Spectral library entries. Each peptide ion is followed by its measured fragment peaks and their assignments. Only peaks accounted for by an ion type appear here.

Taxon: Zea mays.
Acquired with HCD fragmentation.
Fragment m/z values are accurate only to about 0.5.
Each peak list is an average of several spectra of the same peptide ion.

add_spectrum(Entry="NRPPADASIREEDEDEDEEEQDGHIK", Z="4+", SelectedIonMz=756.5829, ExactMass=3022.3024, Mz=np.array([147.13, 271.33, 397.27, 454.33, 569.37, 651.42, 652.39, 679.39, 680.47, 681.50, 697.45, 698.60, 726.64, 752.42, 791.20, 808.48, 826.53, 827.54, 839.69, 848.71, 913.21, 955.60, 970.73, 1035.27, 1084.58, 1099.76, 1164.27]), I=np.array([13, 13, 10, 23, 18, 34, 18, 8, 16, 8, 18, 8, 51, 16, 51, 13, 31, 12, 13, 85, 65, 15, 100, 45, 8, 19, 9]), assignment=["y(1)", "b(2)", "y(3)", "y(4)", "y(5)", "b(6)", "b(6) isotope", "y(6)-18", "y(6)-17", "y(6)-17 isotope", "y(6)", "y(6) isotope", "b(13)^2", "p-18^4", "b(14)^2", "y(7)-18", "y(7)", "y(7) isotope", "b(15)-18^2", "b(15)^2", "b(16)^2", "y(8)", "b(17)^2 or y(25)^3", "b(18)^2", "y(9)", "b(19)^2", "b(20)^2"])
Certainty: very strong